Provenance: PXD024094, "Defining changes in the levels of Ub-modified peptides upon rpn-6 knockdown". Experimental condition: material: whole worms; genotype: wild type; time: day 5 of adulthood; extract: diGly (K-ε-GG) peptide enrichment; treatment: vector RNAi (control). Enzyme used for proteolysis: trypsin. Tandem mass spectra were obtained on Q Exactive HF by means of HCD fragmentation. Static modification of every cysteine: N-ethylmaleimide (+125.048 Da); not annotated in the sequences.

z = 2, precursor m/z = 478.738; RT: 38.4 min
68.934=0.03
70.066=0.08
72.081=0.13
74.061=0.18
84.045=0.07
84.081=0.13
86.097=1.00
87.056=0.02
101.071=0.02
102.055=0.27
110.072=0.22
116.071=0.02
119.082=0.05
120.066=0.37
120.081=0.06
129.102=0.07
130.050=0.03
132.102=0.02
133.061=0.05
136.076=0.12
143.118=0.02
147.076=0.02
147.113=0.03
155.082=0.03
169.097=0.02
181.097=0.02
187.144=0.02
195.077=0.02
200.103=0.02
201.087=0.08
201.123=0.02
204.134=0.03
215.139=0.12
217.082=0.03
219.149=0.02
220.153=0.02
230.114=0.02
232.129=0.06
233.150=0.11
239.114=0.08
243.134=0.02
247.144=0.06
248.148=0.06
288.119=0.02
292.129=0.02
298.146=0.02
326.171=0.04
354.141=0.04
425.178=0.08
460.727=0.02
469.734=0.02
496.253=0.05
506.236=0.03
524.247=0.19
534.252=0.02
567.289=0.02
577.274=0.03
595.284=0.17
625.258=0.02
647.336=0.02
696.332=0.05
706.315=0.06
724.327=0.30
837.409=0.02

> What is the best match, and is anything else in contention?
HTDAVAELT
Assignment confidence: confident, 99%

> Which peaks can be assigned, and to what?
72.081 -> imm. V, 74.061 -> imm. T, 84.045 -> imm. E-18, 86.097 -> imm. L/I, 102.055 -> y1-18, 110.072 -> imm. H, 120.066 -> y1, 201.087 -> int. AE, 215.139 -> y2-18, 217.082 -> int. TD, 233.150 -> y2, 239.114 -> b2, 243.134 -> int. EL, 288.119 -> int. TDA, 298.146 -> b6^2+, 354.141 -> b3, 425.178 -> b4, 469.734 -> precursor-18^2+, 496.253 -> a5, 506.236 -> b5-18, 524.247 -> b5, 567.289 -> a6, 577.274 -> b6-18, 595.284 -> b6, 696.332 -> a7, 706.315 -> b7-18, 724.327 -> b7, 837.409 -> b8

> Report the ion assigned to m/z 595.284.
Assignment for m/z 595.284: b6, i.e. the first 6 residues (HTDAVA), charge 1+.

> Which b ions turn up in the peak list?
b2, b3, b4, b5, b6, b7 and b8.

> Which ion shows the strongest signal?
For m/z 86.097, the assignment is imm. L/I: the immonium ion of leucine or isoleucine.